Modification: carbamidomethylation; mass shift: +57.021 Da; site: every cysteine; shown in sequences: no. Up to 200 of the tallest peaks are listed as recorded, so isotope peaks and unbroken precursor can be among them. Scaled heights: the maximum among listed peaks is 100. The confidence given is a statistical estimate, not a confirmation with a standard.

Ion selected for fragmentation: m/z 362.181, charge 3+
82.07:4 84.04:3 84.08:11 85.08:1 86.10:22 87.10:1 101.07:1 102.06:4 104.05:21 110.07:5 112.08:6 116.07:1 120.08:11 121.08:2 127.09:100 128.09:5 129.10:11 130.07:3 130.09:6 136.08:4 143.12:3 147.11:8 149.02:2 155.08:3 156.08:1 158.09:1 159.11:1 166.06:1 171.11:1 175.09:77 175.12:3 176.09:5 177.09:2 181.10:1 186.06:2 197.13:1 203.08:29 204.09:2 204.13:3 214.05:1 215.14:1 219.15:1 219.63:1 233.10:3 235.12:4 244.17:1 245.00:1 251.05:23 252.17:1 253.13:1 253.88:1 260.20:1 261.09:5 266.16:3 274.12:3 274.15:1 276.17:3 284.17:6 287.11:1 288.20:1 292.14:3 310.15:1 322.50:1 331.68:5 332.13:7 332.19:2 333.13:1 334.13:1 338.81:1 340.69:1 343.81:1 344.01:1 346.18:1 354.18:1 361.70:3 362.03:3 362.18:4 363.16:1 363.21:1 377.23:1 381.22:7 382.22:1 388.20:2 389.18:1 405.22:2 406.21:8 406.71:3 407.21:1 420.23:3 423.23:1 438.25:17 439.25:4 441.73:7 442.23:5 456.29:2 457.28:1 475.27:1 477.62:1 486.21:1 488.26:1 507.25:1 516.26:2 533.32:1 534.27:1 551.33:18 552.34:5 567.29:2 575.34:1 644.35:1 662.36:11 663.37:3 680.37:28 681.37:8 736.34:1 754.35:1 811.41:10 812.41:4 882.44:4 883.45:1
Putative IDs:
* AMAMELGPHK	0.99
Elemental formula: C46H77N13O13S2
Bonds covered: 9 of 9
Organism: Mus musculus
Neutral mass: 1083.521 Da
Order taken from the database: none
Peaks accounted for: E-H2O immonium = 84.04, K-NH3 immonium = 84.08, K-NH3 immonium iso1 = 85.08, L/I immonium = 86.10, L/I immonium iso1 = 87.10, E immonium = 102.06, M immonium = 104.05, H immonium = 110.07, int(GP-CO) = 127.09, int(GP-CO) iso1 = 128.09, y1-H2O = 129.10, y1-NH3 = 130.09, int(LG-CO) = 143.12, y1 = 147.11, int(GP) = 155.08, int(LG) = 171.11, a2 = 175.09, a2 iso1 = 176.09, b2 = 203.08, b2 iso1 = 204.09, y4^2 = 219.63, int(ME-CO) = 233.10, int(PH) = 235.12, int(ME) = 261.09, y2-H2O = 266.16, b3 = 274.12, y5^2 = 276.17, y2 = 284.17, int(GPH) = 292.14, y6-H2O^2 = 331.68, int(AME) = 332.13, y6-H2O^2 iso1 = 332.19, int(AME) iso1 = 333.13, int(MAM) = 334.13, y6^2 = 340.69, precursor^3 = 362.18, y3-H2O = 363.21, y3 = 381.22, int(LGPH) = 405.22, y7^2 = 406.21, y7^2 iso1 = 406.71, y7^2 iso2 = 407.21, y4-H2O = 420.23, y4 = 438.25, y4 iso1 = 439.25, y8^2 = 441.73, y8^2 iso1 = 442.23, y9^2 = 507.25, y5 = 551.33, y6-H2O = 662.36, y6-H2O iso1 = 663.37, y6 = 680.37, y6 iso1 = 681.37, y7 = 811.41, y7 iso1 = 812.41, y8 = 882.44, y8 iso1 = 883.45

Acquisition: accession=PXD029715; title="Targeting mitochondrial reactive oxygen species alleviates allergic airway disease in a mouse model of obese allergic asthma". The study's record names Bos taurus and Mus musculus. The protease used was trypsin. Mass spectrometer used: Q Exactive Plus.